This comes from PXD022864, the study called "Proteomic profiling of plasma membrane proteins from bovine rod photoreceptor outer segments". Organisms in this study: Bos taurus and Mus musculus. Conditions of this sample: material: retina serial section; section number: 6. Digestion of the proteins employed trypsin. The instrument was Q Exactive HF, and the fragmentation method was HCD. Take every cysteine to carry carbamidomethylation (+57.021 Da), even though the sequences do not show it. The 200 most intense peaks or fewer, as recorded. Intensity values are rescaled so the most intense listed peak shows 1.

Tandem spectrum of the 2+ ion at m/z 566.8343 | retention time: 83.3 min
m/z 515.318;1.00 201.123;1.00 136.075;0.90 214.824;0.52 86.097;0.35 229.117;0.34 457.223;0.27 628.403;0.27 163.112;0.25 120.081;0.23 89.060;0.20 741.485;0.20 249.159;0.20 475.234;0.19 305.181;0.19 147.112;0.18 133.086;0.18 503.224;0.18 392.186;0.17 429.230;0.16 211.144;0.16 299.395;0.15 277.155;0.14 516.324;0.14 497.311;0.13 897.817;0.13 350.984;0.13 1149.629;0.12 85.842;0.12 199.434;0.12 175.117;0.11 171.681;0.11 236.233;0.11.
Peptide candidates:
- DLYLIPLSAK 0.99
Chemical formula: C54H89N11O15
Monoisotopic mass: 1131.6540 Da
Error: +0.1 ppm
Intensity explained: 62%
Cleavages seen: 6 of 9
Source protein: Death-inducer obliterator 1 (Dido1, Q8C9B9)
Stretches of unproven order: D1-L2, P6-L7, S8-A9
Matched peaks: 86.097 (imm(L/I)) | 136.075 (imm(Y)) | 147.112 (y1+) | 201.123 (a2+) | 211.144 (IP internal) | 229.117 (b2+) | 249.159 (y5-H2O++) | 277.155 (LY internal) | 305.181 (y3+) | 392.186 (b3+) | 497.311 (y5-H2O+) | 515.318 (y5+) | 516.324 (y5+ iso1) | 628.403 (y6+) | 741.485 (y7+)